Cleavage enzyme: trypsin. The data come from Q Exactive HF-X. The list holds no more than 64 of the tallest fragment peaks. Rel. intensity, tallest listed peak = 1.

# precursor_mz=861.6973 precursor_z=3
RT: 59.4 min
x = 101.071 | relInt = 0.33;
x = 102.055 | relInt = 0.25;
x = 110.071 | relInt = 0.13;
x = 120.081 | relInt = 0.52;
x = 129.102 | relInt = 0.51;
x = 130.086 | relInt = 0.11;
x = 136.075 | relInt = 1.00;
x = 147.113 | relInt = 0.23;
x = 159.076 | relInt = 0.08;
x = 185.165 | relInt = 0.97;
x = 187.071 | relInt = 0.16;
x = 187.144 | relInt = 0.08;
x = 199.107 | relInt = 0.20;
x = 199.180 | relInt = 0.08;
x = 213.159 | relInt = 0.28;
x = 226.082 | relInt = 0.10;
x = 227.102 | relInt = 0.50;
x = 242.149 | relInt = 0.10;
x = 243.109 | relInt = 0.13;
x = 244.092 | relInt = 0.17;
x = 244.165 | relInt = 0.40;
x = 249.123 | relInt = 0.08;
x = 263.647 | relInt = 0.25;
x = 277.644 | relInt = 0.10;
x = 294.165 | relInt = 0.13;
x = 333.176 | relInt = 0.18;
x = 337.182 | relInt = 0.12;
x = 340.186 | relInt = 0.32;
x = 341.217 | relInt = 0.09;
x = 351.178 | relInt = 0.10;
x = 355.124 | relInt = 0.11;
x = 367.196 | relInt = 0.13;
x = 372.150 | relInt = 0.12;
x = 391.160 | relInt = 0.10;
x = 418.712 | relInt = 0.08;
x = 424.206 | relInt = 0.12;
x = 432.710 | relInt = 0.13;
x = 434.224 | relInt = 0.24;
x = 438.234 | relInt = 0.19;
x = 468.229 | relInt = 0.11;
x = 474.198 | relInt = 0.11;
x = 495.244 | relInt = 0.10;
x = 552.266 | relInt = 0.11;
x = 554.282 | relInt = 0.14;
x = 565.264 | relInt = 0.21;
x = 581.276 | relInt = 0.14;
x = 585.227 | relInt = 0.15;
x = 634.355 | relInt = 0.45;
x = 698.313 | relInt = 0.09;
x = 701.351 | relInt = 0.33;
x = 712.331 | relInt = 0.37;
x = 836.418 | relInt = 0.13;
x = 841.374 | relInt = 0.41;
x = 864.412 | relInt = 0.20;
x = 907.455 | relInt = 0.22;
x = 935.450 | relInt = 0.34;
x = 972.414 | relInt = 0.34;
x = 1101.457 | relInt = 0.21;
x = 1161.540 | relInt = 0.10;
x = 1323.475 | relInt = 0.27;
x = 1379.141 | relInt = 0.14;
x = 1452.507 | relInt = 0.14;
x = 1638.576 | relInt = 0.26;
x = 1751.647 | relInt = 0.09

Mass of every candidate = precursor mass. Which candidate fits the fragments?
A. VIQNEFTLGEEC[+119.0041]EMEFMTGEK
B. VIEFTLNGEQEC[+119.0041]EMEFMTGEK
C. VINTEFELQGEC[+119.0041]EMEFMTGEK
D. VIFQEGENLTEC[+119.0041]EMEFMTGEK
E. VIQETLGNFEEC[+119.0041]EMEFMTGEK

Which one? A, VIQNEFTLGEEC[+119.0041]EMEFMTGEK.

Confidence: good
Annotated peaks:
- 101.071: Imm-Q
- 102.055: Imm-E
- 120.081: Imm-F
- 129.102: y1-H2O
- 130.086: y1-NH3
- 147.113: y1
- 185.165: a2
- 213.159: b2
- 333.176: y3
- 341.217: b3
- 372.150: QNE internal
- 391.160: NEF internal
- 434.224: y4
- 438.234: b4-NH3
- 565.264: y5
- 712.331: y6
- 841.374: y7
- 972.414: y8
- 1101.457: y9
- 1323.475: y10
- 1452.507: y11
- 1638.576: y13
- 1751.647: y14